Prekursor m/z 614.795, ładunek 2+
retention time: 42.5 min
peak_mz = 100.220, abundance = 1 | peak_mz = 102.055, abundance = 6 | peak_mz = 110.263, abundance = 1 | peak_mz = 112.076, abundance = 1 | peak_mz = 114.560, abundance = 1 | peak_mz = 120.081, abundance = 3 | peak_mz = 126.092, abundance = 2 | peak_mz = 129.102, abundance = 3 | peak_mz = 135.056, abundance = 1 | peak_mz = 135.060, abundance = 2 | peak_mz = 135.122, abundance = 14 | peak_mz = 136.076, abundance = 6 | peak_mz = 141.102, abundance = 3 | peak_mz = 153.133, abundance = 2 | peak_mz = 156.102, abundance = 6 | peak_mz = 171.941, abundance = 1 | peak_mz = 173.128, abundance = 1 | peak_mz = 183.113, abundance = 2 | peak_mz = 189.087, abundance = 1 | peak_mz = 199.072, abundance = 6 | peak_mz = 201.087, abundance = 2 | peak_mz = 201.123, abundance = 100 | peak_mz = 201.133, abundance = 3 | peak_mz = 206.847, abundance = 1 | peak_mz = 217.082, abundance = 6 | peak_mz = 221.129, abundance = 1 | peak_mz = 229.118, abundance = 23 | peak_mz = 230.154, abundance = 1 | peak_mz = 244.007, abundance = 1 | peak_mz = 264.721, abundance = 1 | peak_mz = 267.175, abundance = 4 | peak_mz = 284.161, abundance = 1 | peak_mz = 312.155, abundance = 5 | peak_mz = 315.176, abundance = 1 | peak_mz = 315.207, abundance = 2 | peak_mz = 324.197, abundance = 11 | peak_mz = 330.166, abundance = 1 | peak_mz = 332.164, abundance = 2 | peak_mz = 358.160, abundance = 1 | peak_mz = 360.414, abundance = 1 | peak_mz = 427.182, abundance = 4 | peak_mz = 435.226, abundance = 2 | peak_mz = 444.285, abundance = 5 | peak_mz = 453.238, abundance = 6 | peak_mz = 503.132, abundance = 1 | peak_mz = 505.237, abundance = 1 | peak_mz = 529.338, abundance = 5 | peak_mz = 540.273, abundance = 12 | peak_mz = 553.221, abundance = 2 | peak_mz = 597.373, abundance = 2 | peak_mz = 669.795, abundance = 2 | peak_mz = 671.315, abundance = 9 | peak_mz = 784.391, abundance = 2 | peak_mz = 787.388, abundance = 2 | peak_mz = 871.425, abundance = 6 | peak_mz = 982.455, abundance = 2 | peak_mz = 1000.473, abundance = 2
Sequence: DIESLMSEGNK[Label:13C(6)] (0.99)
Modifications: a heavy SILAC label on K11; Elemental formula: C43[13C]6H83N13O21S; Theoretical neutral mass: 1227.5748 Da; Order not fixed by the main ion series: D1-I2
Assignments:
ion	m/z
immonium E	102.055
y1-H2O	135.122
y1	153.133
ES-CO internal	189.087
ES-H2O internal	199.072
a2	201.123
ES internal	217.082
b2	229.118
y2	267.175
y3	324.197
a3	330.166
SLM internal	332.164
b3	358.160
b4-H2O	427.182
y4-H2O	435.226
y4	453.238
y5	540.273
y6	671.315
y7	784.391
y8	871.425
y9-H2O	982.455
y9	1000.473

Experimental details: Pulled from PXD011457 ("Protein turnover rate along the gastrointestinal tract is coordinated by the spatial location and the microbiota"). The specimen is from Mus musculus. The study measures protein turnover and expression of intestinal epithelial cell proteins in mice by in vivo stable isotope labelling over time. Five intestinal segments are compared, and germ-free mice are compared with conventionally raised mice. The sample: treatment: germ-free. The protease here was trypsin. The peptide ions were fragmented by HCD.